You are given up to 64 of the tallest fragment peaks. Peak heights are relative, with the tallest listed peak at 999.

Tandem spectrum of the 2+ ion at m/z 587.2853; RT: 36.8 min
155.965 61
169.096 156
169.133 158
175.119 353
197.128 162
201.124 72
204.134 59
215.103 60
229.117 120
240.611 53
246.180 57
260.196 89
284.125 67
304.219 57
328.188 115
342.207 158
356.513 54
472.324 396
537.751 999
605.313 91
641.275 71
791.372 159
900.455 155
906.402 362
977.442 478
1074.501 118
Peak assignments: {"246.180": "y2 +VK", "605.313": "y5 +EET", "791.372": "y7 +AD", "906.402": "y8 +D", "977.442": "y9 +A", "1074.501": "y10 +P", "537.751": "y10^2+", "197.128": "b2 +VP", "169.133": "a2", "169.096": "int PA", "201.124": "int TV", "284.125": "int PAD"}
Ranking:
* VPADADEETVK [99%]
Formula: C49H80N12O21 | Calculated monoisotopic mass: 1172.5561 Da | Share of listed intensity explained: 62% | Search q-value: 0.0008 | Species: Aquifex aeolicus | Residues the ladder does not order: A5-D6, E7-T9, V10-K11

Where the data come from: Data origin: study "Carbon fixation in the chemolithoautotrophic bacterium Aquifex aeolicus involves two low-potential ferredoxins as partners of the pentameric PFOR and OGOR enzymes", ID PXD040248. Sample: Aquifex aeolicus. The digesting enzyme was trypsin. Tandem mass spectra were obtained on Q Exactive by means of HCD fragmentation.